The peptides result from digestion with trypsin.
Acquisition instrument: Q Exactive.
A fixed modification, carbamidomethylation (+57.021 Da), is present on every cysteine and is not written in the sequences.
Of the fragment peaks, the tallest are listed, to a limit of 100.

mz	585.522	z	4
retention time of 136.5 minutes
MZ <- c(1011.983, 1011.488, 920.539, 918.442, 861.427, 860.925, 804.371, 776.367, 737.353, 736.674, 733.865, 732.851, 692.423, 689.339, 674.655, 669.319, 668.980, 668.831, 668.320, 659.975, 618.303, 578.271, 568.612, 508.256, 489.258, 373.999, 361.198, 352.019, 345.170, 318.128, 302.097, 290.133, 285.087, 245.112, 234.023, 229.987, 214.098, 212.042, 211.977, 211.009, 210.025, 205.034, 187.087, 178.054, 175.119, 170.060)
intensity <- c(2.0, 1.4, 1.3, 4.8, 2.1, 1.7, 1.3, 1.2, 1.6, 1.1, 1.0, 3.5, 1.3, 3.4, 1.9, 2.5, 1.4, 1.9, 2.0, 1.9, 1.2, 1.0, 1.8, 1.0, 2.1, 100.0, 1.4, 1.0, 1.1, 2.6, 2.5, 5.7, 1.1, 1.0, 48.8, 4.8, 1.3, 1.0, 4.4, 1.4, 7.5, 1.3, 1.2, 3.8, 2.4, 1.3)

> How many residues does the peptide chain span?
Residues: 17.

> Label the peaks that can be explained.
175.12 y1 +R, 361.20 y2 +W, 489.26 y3 +Q, 618.30 y4 +E, 689.34 y5 +A, 345.17 y5^2, 804.37 y6 +D, 668.32 y10^2, 732.85 y11^2 +E, 860.93 y13^2 +QK, 918.44 y14^2 +D, 1011.49 y15^2 +W, 674.66 y15^3, 736.67 y16^3 +W, 318.13 b2 +MW, 290.13 a2, 861.43 y13^2+i, 1011.98 y15^2+i

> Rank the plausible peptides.
MWWDQKEFRDLDAEQWR (99%)

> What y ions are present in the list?
y1, y2, y3, y4, y5, y6, y10, y11, y13, y14, y15 and y16.

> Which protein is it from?
Xyloglucan endotransglucosylase/hydrolase protein 4 (XTH4, Q39099), residues 246 to 262; number of other genes with the same peptide: 1.

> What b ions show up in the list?
b2.